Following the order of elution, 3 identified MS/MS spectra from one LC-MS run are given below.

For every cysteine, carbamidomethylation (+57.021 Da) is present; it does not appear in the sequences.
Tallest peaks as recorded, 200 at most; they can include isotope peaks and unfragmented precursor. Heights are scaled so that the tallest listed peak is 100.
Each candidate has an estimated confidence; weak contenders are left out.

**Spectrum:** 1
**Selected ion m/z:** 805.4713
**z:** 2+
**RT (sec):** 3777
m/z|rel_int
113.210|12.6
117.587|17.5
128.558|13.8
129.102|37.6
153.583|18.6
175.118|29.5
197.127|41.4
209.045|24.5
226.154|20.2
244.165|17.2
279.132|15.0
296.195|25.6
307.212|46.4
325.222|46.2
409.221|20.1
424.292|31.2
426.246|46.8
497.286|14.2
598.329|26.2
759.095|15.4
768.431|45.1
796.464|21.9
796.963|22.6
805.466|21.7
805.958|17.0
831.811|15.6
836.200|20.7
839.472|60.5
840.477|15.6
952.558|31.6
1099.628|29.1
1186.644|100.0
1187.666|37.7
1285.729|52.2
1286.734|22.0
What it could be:
1. KPVVSFIAGITAPPGR (prob. 99%)
Ion assignments: 175.118 y1, 197.127 int PV, 226.154 b2, 296.195 int PVV, 307.212 b3-H2O, 325.222 b3, 409.221 y4-NH3, 424.292 b4, 426.246 y4, 497.286 y5, 598.329 y6, 768.431 y8, 796.464 parent-H2O^2+, 796.963 parent-H2O^2+ 13C, 839.472 y9, 840.477 y9 13C, 952.558 y10, 1099.628 y11, 1186.644 y12, 1285.729 y13, 1286.734 y13 13C

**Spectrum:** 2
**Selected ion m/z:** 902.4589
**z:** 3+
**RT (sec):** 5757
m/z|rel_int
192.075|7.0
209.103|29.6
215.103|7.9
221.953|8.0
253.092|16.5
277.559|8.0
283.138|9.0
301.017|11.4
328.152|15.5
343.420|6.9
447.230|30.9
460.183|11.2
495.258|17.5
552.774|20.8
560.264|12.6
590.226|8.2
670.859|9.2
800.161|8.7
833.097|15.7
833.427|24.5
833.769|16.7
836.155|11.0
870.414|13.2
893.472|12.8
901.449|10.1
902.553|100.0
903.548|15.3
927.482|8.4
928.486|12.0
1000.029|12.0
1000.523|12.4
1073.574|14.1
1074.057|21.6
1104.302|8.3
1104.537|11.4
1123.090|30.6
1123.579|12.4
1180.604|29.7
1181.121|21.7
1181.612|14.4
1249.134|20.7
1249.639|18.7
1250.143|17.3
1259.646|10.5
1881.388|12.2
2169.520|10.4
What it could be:
1. AHHDVFNVLLQVLDDGRLTDSQGR (prob. 90%)
Ion assignments: 209.103 b2, 215.103 int DV, 253.092 int HD, 328.152 b3-H2O, 447.230 y4, 495.258 y9^2+, 552.774 y10^2+, 560.264 b5, 833.097 y22^3+, 833.427 y22^3+ 13C, 893.472 y16^2+, 1000.029 y18^2+, 1000.523 y18^2+ 13C, 1073.574 y19^2+, 1104.537 y10, 1123.090 y20^2+, 1180.604 y21^2+, 1249.134 y22^2+, 1249.639 y22^2+ 13C, 1250.143 y22^2+ 13C2

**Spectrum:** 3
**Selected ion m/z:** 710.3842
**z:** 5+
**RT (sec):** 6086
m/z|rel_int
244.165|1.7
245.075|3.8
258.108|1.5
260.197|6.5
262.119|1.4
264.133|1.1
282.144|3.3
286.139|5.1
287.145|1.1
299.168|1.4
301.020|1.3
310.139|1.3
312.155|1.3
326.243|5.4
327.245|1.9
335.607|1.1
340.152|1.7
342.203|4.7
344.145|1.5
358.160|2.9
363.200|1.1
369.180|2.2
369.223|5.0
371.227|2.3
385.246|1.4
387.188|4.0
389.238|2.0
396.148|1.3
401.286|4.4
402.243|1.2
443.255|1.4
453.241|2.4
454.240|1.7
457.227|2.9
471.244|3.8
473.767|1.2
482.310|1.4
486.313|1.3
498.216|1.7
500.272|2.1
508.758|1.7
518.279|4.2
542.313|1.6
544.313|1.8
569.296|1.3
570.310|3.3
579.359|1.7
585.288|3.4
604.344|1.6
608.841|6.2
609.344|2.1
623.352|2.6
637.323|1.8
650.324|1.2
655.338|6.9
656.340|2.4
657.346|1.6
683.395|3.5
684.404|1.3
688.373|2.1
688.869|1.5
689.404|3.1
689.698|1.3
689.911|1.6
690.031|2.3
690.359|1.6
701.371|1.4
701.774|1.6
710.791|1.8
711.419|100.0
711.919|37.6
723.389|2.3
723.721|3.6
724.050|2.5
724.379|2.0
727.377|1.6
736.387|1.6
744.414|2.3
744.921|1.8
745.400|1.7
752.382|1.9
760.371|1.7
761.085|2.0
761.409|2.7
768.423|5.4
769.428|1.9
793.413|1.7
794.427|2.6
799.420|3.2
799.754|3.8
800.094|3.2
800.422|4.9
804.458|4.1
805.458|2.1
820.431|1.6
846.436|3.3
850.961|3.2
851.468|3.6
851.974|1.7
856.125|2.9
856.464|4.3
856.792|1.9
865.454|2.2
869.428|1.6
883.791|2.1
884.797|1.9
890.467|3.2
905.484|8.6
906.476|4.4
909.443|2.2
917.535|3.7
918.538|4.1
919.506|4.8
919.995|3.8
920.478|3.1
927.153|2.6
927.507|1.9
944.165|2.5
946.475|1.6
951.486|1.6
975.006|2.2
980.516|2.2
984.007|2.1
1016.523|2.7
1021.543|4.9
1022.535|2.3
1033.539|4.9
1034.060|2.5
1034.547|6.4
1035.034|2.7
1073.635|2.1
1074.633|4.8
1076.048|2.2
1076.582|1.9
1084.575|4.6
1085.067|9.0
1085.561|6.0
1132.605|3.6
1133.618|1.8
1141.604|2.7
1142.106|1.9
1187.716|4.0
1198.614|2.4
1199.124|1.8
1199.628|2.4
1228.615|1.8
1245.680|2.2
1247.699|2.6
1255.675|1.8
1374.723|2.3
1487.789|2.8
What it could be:
1. VLILDEPTTGLDITTQHNVIELVQHLHEELK (prob. 99%)
Ion assignments: 260.197 y2, 286.139 int GLD, 287.145 int GLD 13C, 326.243 b3, 327.245 b3 13C, 340.152 int LDE-H2O, 342.203 int ILD, 358.160 int LDE, 371.227 y3-H2O, 387.188 int TGLD, 389.238 y3, 396.148 int HEE, 453.241 y7^2+, 471.244 int ILDE, 500.272 y4-H2O, 508.758 y8-NH3^2+, 518.279 y4, 585.288 int PTTGLD, 623.352 y10^2+, 637.323 y5-H2O, 655.338 y5, 656.340 y5 13C, 657.346 y5 13C2, 683.395 b6, 684.404 b6 13C, 689.698 y17^3+, 690.031 y17^3+ 13C, 690.359 y17^3+ 13C2, 723.389 y18^3+, 723.721 y18^3+ 13C, 724.050 y18^3+ 13C2, 724.379 y18^3+ 13C3, 744.414 y12^2+, 744.921 y12^2+ 13C, 761.085 y19^3+, 768.423 y6, 769.428 y6 13C, 799.420 y20^3+, 799.754 y20^3+ 13C, 800.094 y20^3+ 13C2, 800.422 y20^3+ 13C3, 850.961 y14^2+, 851.468 y14^2+ 13C, 851.974 y14^2+ 13C2, 856.125 y22^3+, 856.464 y22^3+ 13C, 856.792 y22^3+ 13C2, 905.484 y7, 919.506 y15^2+, 927.507 b25^3+, 975.006 y16-NH3^2+, 1016.523 y8-NH3, 1021.543 b10-H2O, 1033.539 y8, 1034.060 y17^2+, 1076.048 y18-NH3^2+, 1084.575 y18^2+, 1132.605 y9, 1133.618 y9 13C, 1198.614 y20^2+, 1199.124 y20^2+ 13C, 1199.628 y20^2+ 13C2, 1245.680 y10, 1374.723 y11, 1487.789 y12

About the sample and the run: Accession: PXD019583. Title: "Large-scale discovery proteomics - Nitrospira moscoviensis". The sample comes from Nitrospira moscoviensis. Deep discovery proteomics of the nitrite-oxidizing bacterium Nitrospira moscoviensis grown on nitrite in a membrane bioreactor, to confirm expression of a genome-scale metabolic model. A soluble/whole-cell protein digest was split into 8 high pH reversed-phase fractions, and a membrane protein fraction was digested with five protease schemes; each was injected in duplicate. Experimental condition: run type: fraction series; strain: M-1; genome: NZ_CP011801.1; material: cells; medium: NOB mineral salts medium with nitrite; setting: membrane bioreactor, steady state; extract: soluble protein fraction, high pH reversed-phase fractionated; fraction: high pH fraction 8. Digestion of the proteins employed trypsin. The data come from Q Exactive.